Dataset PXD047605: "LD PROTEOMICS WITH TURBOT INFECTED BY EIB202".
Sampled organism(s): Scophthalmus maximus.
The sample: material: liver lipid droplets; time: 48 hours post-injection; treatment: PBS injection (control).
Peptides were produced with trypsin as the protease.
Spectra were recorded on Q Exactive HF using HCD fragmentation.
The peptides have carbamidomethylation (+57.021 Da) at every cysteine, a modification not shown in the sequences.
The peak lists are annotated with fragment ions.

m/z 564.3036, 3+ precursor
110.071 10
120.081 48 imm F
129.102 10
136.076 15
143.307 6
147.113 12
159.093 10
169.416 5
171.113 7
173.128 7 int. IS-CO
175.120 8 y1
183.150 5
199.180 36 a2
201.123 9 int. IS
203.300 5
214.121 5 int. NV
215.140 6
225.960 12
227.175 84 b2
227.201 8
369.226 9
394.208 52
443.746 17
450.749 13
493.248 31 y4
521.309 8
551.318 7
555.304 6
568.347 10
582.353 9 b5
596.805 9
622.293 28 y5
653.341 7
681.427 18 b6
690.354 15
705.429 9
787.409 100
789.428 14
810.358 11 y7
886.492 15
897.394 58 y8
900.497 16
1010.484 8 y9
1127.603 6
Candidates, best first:
#1 ILLQNVISGMEGNFR (prob. 99%)
Mods: none
Molecular formula: C74H123N21O22S
Backbone bonds with an ion: 8 of 14
Residues the ladder does not order: L3-N5, G9-M10, G12-F14